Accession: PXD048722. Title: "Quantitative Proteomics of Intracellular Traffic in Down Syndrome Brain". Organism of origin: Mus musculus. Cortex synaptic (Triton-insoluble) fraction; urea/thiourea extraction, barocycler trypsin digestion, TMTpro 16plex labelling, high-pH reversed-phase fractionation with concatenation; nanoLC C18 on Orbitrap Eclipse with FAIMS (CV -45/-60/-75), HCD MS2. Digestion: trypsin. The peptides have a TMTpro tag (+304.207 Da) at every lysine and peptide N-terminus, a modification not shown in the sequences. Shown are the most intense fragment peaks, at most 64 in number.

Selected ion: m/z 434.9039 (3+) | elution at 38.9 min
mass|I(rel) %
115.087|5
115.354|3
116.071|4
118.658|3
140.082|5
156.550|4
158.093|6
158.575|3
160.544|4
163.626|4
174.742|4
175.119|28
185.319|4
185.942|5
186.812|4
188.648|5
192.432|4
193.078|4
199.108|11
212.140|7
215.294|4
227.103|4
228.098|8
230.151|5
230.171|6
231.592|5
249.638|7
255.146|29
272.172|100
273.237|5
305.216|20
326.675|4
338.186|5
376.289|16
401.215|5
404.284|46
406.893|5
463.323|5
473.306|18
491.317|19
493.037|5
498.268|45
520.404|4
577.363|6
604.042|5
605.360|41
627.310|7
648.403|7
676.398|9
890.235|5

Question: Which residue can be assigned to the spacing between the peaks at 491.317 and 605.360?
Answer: The spacing of 114.043 matches asparagine (N), whose residue mass is 114.043.

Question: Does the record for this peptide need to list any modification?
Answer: No modifications to list.

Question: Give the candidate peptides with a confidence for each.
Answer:
* VSNAEPEPR | 99%

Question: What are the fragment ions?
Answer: y(1) = 175.12; y(2) = 272.17; y(3) = 401.22; y(4) = 498.27; y(4)^2 = 249.64; y(5) = 627.31; b(1) = 404.28; b(2) = 491.32; b(3) = 605.36; b(4) = 676.40; y(1)-17 = 158.09; y(2)-17 = 255.15; b(2)-18 = 473.31; a(1) = 376.29; a(2) = 463.32; a(3) = 577.36; a(4) = 648.40; int EP-28 = 199.11; int EP = 227.10; tag ion = 305.22

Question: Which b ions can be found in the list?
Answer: b1, b2, b3 and b4.

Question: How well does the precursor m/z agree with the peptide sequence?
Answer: The computed m/z is 434.9039; the error is therefore -0.1 ppm.

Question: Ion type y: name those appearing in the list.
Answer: y1, y2, y3, y4 and y5.